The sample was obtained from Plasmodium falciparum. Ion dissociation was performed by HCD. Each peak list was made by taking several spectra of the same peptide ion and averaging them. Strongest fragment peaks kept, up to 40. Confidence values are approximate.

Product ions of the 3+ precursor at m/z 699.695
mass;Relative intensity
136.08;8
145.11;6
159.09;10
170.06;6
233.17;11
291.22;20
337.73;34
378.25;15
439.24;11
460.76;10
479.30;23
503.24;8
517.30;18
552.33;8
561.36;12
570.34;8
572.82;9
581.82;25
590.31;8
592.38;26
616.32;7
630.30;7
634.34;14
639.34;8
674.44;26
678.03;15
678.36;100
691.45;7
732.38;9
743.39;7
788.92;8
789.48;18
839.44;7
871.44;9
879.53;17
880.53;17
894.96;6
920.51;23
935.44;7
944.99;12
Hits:
- (itraq4)-M(ox)QTLWDEIMDINK(itraq4)R	99%
Mods: an iTRAQ 4-plex tag on the N-terminus, oxidation on M1 and an iTRAQ 4-plex tag on K13
Chemical formula: C85[13C]6H149N23[15N]2O27S2
Monoisotopic mass: 2096.0638 Da
Cleavages seen: 10 of 13
Stretches of unproven order: M1-Q2, N12-R14
Annotated peaks: 145.11: tag ion, 159.09: W immonium, 337.73: y4++, 460.76: y6++, 503.24: b3-H2O, 517.30: y7++, 561.36: y3, 570.34: b4-CH4SO, 572.82: y8-H2O++, 581.82: y8++, 616.32: b4-H2O, 634.34: b4, 639.34: y9++, 674.44: y4, 678.36: precursor-CH4SO+++, 732.38: y10++, 788.92: y11++, 789.48: y5, 839.44: y12++, 871.44: b6-CH4SO, 894.96: y13-NH3++, 920.51: y6, 935.44: b6